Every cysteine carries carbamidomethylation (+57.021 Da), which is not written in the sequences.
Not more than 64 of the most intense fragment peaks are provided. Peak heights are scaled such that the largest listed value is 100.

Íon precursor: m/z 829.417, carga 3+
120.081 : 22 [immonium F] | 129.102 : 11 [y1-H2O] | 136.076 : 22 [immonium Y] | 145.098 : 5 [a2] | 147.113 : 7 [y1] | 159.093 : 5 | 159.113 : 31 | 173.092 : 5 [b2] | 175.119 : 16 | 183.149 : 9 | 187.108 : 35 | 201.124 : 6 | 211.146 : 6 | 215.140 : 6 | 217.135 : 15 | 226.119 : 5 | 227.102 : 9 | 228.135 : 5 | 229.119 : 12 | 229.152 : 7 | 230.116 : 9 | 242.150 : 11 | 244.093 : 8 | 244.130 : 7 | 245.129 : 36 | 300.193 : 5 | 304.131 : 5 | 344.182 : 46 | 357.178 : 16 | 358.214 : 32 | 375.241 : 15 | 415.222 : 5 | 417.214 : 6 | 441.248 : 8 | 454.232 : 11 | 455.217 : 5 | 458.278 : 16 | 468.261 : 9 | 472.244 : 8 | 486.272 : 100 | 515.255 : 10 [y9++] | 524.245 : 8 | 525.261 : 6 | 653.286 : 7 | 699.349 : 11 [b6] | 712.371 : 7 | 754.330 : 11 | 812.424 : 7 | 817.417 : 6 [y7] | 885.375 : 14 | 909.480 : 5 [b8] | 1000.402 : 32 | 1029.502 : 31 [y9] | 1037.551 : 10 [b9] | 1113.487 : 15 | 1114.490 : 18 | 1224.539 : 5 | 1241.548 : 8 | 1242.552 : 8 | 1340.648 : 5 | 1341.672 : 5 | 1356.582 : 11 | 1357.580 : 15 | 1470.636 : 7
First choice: TAFIHEPLQYGTVPDDFASHLK
Probability correct: 90%
Mods: none
Calculated mass: 2485.2278 Da
Intensity explained: 17%
Protein match: Glycosyltransferase 2-like domain-containing protein (SEUCBS140593_006156, A0ABP0C3G2)
Order not fixed by the main ion series: T1-A2, F3-E6, P7-L8, Y10-V13, P14-D15, D16-L21

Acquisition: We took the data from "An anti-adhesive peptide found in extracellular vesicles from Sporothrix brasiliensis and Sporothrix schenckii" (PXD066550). Organism(s): Sporothrix sp. Digested with trypsin. Fragmentation was carried out by HCD, with Orbitrap Exploris 480 as the instrument.